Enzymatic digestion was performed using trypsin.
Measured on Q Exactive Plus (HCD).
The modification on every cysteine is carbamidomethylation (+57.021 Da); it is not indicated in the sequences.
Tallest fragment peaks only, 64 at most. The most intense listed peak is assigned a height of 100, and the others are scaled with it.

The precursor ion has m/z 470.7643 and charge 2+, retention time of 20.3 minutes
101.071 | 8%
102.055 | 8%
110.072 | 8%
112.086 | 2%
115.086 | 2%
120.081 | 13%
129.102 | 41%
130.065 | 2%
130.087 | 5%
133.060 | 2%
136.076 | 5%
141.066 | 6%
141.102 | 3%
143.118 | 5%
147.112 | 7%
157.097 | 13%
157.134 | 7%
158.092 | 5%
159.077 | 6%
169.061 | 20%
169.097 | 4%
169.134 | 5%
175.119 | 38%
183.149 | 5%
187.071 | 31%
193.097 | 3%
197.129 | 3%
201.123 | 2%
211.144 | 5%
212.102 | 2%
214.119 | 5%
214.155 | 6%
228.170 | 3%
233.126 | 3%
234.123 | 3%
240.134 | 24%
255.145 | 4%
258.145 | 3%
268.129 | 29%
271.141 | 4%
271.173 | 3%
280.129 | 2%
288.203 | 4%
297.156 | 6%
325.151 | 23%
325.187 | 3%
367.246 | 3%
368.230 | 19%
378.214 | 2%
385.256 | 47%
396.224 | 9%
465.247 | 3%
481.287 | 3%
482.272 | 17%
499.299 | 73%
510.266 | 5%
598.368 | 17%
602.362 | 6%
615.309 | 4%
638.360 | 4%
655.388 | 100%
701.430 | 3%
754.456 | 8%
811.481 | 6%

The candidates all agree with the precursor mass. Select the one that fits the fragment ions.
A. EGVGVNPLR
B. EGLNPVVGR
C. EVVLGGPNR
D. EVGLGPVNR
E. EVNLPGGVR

Candidate A. In terms of matched b and y ions, the counts are 9 for A, 4 for B, 2 for C, 3 for D and 3 for E.

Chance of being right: 99%
Annotated peaks:
m/z 655.388: y6
m/z 499.299: y4
m/z 385.256: y3
m/z 129.102: int. GV-CO
m/z 175.119: y1
m/z 187.071: b2
m/z 268.129: b3-H2O
m/z 325.151: b4-H2O
m/z 169.061: b2-H2O
m/z 368.230: y3-NH3
m/z 598.368: y5
m/z 482.272: y4-NH3
m/z 157.097: int. GV
m/z 102.055: a1
m/z 754.456: y7
m/z 811.481: y8
m/z 159.077: a2
m/z 214.119: int. VN
m/z 183.149: int. PL-CO
m/z 211.144: int. PL
m/z 158.092: y1-NH3
m/z 271.141: int. GVN
m/z 638.360: y6-NH3
m/z 288.203: y2
m/z 258.145: a3
m/z 325.187: int. NPL
m/z 481.287: y4-H2O
m/z 367.246: y3-H2O
m/z 112.086: immonium R-NH3
m/z 212.102: int. NP